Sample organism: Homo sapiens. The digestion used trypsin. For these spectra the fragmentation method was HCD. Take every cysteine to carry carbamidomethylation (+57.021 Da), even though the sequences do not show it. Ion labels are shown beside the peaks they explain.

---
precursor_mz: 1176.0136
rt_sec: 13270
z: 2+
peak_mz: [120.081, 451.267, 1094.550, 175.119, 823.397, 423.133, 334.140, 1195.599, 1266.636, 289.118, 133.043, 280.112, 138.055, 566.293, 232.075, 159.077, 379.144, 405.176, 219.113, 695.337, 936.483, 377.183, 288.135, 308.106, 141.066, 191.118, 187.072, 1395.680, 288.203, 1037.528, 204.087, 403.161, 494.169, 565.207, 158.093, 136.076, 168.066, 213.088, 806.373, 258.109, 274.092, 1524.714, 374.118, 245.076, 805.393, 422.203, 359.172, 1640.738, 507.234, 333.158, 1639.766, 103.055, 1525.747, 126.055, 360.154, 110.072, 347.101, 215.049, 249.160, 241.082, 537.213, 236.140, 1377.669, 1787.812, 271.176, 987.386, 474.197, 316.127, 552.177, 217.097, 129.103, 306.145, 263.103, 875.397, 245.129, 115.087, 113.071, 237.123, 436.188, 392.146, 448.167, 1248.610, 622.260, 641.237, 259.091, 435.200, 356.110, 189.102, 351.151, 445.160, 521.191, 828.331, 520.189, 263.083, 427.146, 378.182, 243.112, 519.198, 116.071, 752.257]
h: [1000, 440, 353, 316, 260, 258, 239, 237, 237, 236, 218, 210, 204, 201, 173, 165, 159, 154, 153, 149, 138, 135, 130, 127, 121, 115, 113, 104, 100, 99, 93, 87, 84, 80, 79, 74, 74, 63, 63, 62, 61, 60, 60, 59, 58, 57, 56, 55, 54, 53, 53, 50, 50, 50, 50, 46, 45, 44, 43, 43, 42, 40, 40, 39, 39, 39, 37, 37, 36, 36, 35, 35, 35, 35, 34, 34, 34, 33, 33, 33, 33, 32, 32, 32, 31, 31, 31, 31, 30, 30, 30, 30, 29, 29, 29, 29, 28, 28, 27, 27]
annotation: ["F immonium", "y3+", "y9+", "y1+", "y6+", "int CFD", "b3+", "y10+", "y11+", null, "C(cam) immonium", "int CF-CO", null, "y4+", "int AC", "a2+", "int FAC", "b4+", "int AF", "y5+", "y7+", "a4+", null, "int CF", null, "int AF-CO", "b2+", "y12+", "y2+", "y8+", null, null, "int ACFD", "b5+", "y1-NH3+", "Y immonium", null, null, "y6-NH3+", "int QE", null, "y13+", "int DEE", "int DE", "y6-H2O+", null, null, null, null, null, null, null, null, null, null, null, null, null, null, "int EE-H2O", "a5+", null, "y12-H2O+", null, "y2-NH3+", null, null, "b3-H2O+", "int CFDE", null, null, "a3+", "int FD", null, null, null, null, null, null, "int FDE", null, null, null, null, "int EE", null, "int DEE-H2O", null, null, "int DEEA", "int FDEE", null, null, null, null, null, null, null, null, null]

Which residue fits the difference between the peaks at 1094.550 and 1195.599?
With a residue mass of 101.048, threonine (T) matches the gap of 101.049.

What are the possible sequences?
N[Deamidated]AFACFDEEATGTIQEDYLR
Match probability: 99%